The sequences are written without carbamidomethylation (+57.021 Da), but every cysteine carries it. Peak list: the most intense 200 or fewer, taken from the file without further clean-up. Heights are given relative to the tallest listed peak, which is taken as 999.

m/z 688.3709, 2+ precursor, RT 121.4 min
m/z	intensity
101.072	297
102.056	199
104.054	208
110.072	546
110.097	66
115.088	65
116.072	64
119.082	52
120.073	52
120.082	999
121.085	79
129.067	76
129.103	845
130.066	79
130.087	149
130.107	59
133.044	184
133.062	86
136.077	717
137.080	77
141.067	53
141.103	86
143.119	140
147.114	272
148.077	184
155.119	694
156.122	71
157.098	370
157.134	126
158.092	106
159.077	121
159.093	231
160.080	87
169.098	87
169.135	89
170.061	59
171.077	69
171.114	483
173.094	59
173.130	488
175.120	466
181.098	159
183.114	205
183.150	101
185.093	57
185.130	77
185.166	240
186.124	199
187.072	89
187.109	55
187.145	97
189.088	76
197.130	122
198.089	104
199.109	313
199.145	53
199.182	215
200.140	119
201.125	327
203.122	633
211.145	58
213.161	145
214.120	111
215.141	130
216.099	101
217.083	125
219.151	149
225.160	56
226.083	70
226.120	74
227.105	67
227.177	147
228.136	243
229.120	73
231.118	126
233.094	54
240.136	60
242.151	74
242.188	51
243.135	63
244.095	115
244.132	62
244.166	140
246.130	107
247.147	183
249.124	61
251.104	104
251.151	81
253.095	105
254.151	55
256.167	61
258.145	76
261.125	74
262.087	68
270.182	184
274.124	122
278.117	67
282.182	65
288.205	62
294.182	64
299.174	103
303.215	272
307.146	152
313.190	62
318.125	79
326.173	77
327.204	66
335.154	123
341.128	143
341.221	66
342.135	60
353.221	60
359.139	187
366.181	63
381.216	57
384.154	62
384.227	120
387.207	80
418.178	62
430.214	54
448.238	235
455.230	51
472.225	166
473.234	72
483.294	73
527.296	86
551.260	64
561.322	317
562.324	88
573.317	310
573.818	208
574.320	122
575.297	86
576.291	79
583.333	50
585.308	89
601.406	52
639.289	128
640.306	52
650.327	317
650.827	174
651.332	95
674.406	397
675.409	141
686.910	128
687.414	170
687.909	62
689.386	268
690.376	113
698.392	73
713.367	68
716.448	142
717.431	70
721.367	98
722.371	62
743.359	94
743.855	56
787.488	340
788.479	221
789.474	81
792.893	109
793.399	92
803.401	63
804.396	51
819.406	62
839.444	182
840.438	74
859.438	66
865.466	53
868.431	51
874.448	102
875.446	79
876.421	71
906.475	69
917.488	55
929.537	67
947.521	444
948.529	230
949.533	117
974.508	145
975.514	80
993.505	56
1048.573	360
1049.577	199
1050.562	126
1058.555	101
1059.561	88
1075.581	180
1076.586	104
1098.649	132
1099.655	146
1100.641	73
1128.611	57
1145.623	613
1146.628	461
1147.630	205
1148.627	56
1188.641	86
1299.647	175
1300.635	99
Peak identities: y1 175.12; y2 335.15; y3 448.24; y4 561.32; y5 674.41; y6 787.49; y7 947.52; y8 1048.57; y9 1145.62; y9^2 573.32; b2 231.12; y1-NH3 158.09; y2-NH3 318.13; a2 203.12; int(PTC-H2O) 341.13; int(PTC) 359.14; int(CLL) 387.21; int(PTCL) 472.23; int(PTCLL) 585.31; int(PTCLLL) 698.39; M immonium 104.05; C(cam) immonium 133.04; int(PTC-H2O) iso1 342.14; y4 iso1 562.32; y9^2 iso1 573.82; y9^2 iso2 574.32; y5 iso1 675.41; y7 iso1 948.53; y7 iso2 949.53; y8 iso1 1049.58; y9 iso1 1146.63; y9 iso2 1147.63; y9 iso3 1148.63
Call: VMPTCLLLLCR
Estimated confidence: near certain
Modified residues: only the fixed ones; Precursor error: +6.3 ppm; Intensity explained: 26%; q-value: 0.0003; Precursor neutral mass: 1374.727 Da; Order not shown by the fragments: V1-M2

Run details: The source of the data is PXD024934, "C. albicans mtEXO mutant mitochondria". In terms of species, the sample is from Candida albicans. Experimental condition: material: isolated mitochondria; extract: FASP trypsin digest. The protein sample was treated with trypsin for digestion. Fragment spectra were generated by HCD and measured on LTQ Orbitrap Elite.